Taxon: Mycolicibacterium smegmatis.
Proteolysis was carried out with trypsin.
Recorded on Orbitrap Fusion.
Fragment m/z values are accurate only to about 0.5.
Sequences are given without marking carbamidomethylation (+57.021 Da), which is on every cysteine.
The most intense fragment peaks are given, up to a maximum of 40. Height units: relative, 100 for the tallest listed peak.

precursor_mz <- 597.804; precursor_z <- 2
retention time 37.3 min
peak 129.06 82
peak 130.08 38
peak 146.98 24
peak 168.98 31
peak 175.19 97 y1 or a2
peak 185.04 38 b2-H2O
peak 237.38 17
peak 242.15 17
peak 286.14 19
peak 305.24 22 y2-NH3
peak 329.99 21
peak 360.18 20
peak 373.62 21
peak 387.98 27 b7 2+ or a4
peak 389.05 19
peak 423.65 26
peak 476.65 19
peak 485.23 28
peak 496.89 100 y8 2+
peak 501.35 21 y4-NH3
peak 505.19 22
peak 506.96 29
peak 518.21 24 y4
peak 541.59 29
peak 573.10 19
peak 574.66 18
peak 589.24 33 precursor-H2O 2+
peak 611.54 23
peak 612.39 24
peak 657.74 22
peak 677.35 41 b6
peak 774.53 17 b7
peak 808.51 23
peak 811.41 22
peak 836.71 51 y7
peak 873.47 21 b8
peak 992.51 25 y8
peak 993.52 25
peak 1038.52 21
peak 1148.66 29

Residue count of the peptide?
Length: 10 residues.

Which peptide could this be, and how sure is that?
SDRGNFPVFR (confidence 99%)

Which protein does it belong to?
Leucine--tRNA ligase (leuS, A0R7H5), residues 254 to 263.

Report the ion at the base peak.
The annotation at m/z 496.89 is y8 2+, which stands for the last 8 residues (RGNFPVFR), charge 2+.

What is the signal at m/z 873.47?
Identity of m/z 873.47: b8 - the first 8 residues (SDRGNFPV), charge 1+.

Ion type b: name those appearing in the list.
b6, b7 and b8.